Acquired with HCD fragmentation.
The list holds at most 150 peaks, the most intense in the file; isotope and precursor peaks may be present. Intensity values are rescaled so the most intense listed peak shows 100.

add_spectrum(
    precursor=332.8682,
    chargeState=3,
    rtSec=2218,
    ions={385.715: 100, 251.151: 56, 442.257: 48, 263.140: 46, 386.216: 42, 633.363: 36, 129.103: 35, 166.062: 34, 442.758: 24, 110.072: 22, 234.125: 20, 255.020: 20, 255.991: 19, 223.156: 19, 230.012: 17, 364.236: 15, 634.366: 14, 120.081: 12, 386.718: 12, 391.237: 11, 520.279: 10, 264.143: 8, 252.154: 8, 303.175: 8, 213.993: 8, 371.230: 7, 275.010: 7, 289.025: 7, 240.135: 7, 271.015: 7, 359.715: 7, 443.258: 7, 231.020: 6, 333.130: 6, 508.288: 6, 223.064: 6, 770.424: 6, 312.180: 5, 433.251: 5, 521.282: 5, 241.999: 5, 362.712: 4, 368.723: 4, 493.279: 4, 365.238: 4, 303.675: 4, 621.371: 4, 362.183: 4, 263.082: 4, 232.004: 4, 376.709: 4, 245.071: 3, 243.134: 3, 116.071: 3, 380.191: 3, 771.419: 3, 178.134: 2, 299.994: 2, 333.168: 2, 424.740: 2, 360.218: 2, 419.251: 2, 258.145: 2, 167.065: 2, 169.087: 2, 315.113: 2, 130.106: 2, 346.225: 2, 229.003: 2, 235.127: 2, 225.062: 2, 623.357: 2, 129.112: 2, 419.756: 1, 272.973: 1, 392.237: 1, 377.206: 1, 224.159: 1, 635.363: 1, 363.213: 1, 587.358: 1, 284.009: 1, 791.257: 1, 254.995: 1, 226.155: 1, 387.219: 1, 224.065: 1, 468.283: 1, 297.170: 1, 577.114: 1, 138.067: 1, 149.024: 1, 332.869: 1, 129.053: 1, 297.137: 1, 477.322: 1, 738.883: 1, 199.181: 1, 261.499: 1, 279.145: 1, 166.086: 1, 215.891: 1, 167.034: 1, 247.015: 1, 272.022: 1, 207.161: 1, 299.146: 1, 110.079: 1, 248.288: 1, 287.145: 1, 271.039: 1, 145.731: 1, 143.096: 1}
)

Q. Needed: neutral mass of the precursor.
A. (m/z − 1.00728) × 3 = 995.583 Da.

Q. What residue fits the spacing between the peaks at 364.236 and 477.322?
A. The gap comes to 113.086. The residue that fits is leucine or isoleucine (L/I), residue mass 113.084.

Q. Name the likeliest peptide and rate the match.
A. IIHLEKPF
P(correct): 99%

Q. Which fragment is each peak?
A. 166.086 (y1) | 263.140 (y2) | 391.237 (y3) | 520.279 (y4) | 633.363 (y5) | 770.424 (y6) | 385.715 (y6(2+)) | 442.257 (y7(2+)) | 364.236 (b3) | 477.322 (b4) | 376.709 (y6-18(2+)) | 377.206 (y6-17(2+)) | 433.251 (y7-18(2+)) | 346.225 (b3-18) | 199.181 (a2) | 332.869 (precursor(3+)) | 223.156 (internal-IH-28) | 226.155 (internal-KP) | 240.135 (internal-EK-18) | 243.134 (internal-LE) | 251.151 (internal-IH) | 258.145 (internal-EK) | 371.230 (internal-LEK) | 468.283 (internal-LEKP) | 493.279 (internal-IHLE) | 508.288 (internal-HLEK) | 110.072 (H immonium) | 120.081 (F immonium) | 224.159 (internal-IH-28+i) | 252.154 (internal-IH+i) | 264.143 (y2+i) | 365.238 (b3+i) | 386.216 (y6(2+)+i) | 386.718 (y6(2+)+2i) | 387.219 (y6(2+)+3i) | 392.237 (y3+i) | 442.758 (y7(2+)+i) | 443.258 (y7(2+)+2i) | 521.282 (y4+i) | 634.366 (y5+i)

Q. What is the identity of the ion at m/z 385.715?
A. m/z 385.715, ion y6(2+), the last 6 residues (HLEKPF), charge 2+.